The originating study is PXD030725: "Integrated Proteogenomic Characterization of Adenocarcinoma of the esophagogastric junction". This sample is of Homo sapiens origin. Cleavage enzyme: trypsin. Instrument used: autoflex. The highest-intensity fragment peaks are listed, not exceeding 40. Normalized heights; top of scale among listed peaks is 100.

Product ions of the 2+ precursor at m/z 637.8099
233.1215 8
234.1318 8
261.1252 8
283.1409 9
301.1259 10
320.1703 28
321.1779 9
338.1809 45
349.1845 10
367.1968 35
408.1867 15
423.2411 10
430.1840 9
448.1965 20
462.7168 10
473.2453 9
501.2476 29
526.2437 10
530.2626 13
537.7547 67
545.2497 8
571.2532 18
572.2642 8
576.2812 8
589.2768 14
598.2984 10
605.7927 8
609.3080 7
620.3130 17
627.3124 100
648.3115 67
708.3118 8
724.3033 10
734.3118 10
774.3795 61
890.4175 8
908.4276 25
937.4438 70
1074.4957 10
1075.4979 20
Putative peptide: SLHYFPYYGK
Estimated confidence: near certain, 99%
Other contenders: -
Mass error: -6.2 ppm | Bonds covered: 6 of 9 | Measured neutral mass: 1273.605 Da | Order taken from the database: S1-L2, Y8-K10
Peak labels:
233.1215 8 ?
234.1318 8 ?
261.1252 8 int. PY
283.1409 9 ?
301.1259 10 ?
320.1703 28 b(3)-H2O
321.1779 9 ?
338.1809 45 b(3)
349.1845 10 y(3)-H2O
367.1968 35 y(3)
408.1867 15 ?
423.2411 10 ?
430.1840 9 ?
448.1965 20 int. HYF
462.7168 10 ?
473.2453 9 ?
501.2476 29 b(4)
526.2437 10 ?
530.2626 13 y(4)
537.7547 67 y(8)(2+)
545.2497 8 int. HYFP
571.2532 18 int. YFPY
572.2642 8 ?
576.2812 8 ?
589.2768 14 ?
598.2984 10 ?
605.7927 8 ?
609.3080 7 ?
620.3130 17 ?
627.3124 100 y(5)
648.3115 67 b(5)
708.3118 8 ?
724.3033 10 ?
734.3118 10 ?
774.3795 61 y(6)
890.4175 8 b(7)-H2O
908.4276 25 b(7)
937.4438 70 y(7)
1074.4957 10 y(8)
1075.4979 20 ?